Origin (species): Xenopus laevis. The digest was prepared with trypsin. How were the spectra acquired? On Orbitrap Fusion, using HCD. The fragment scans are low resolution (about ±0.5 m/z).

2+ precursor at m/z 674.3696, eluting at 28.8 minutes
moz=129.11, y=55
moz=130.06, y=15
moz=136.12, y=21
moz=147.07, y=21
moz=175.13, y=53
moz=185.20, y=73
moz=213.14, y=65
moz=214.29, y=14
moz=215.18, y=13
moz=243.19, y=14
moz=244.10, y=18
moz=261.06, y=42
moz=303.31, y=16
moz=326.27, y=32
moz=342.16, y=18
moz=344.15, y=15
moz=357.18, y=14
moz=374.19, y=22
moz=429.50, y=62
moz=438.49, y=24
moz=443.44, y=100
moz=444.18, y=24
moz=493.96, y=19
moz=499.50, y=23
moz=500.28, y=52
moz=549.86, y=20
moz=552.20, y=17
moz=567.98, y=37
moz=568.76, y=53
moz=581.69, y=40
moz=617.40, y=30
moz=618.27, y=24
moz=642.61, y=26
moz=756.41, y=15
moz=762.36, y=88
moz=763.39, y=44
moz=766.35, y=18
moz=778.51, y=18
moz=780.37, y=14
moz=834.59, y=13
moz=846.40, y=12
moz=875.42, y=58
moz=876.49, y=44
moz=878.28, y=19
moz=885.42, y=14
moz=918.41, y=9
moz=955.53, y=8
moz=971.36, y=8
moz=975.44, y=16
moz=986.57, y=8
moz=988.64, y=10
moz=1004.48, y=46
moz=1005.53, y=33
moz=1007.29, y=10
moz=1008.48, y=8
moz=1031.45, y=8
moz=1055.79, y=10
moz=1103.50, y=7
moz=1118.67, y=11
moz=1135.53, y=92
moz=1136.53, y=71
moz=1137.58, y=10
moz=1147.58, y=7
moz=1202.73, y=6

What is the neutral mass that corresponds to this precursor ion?
The calculation (m/z − 1.00728) × 2 returns 1346.725 Da.

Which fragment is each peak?
175.13 y1+
185.20 a2+
213.14 b2+
303.31 y2+
344.15 b3+
438.49 y8++
568.76 y10++
618.27 y5+
762.36 y7+
763.39 y7+ isotope
875.42 y8+
918.41 a9+
1004.48 y9+
1005.53 y9+ isotope
1135.53 y10+
1136.53 y10+ isotope

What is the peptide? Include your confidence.
#1 LVMELSGESVKR (99%)

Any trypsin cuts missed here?
Cleavage was missed after K11, for a total of 1.

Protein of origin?
NADH dehydrogenase [ubiquinone] iron-sulfur protein 2, mitochondrial (ndufs2.S, Q32NR8), residues 93 to 104 (shared; other genes: 2).

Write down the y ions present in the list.
y1, y2, y5, y7, y8, y9 and y10.